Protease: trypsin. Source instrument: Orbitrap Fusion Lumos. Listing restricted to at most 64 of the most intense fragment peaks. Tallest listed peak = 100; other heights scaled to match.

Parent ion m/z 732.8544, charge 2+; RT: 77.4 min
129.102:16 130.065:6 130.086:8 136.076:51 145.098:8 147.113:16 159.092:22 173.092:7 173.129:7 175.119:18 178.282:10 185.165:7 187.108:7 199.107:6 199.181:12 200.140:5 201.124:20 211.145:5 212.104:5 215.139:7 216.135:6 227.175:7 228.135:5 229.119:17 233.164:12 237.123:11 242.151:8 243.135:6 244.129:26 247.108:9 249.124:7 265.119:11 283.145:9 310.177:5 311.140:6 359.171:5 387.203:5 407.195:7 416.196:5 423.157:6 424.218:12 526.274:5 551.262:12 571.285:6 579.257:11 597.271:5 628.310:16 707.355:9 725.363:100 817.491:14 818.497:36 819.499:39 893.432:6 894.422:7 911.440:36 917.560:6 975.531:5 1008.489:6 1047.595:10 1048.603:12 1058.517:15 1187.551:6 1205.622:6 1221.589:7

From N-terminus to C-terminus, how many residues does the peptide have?
The peptide is 13 residues long.

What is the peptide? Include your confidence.
SGVYFWPGFGGYK - very high

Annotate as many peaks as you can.
147.113  y(1)
310.177  y(2)
424.218  y(4)
571.285  y(5)
628.310  y(6)
725.363  y(7)
911.440  y(8)
1058.517  y(9)
1221.589  y(10)
244.129  b(3)
407.195  b(4)
894.422  b(8)
129.102  y(1)-H2O
130.086  y(1)-NH3
216.135  a(3)
283.145  int(YF-CO)
311.140  int(YF)
359.171  int(PGFG)
416.196  int(PGFGG)
579.257  int(PGFGGY)
136.076  Imm-Y
159.092  Imm-W

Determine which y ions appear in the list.
y1, y2, y4, y5, y6, y7, y8, y9 and y10.

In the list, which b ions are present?
b3, b4 and b8.